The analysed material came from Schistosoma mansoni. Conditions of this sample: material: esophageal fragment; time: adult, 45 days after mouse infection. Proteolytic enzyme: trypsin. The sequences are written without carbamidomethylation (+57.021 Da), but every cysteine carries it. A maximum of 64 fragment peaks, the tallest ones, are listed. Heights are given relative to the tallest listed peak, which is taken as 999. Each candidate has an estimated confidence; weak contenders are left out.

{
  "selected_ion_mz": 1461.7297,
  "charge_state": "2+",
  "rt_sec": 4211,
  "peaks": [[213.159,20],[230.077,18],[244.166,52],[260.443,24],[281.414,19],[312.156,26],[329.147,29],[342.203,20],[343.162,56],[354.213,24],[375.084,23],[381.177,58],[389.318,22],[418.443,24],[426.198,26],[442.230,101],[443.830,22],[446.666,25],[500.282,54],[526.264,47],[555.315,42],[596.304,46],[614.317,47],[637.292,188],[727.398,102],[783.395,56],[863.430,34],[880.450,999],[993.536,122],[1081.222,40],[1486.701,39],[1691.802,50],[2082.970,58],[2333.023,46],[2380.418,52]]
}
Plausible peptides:
1. LVNDITAIGTAYGFYNTDLPPADQQPK: 90%
PTMs: none; Elemental formula: C132H200N32O43; Mass error: +0.0 ppm; Explained intensity: 79%; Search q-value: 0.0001; Observed mass: 2921.445 Da
Peak annotations: 213.16 -> b2, 230.08 -> ND internal, 244.17 -> y2, 329.15 -> VND internal, 343.16 -> NDI internal, 354.21 -> y3-H2O, 381.18 -> PPAD internal, 442.23 -> b4, 500.28 -> y4, 555.32 -> b5, 637.29 -> PPADQQ internal, 727.40 -> b7, 783.40 -> y7, 863.43 -> y8-NH3, 880.45 -> y8, 993.54 -> y9, 1486.70 -> y13, 2082.97 -> y19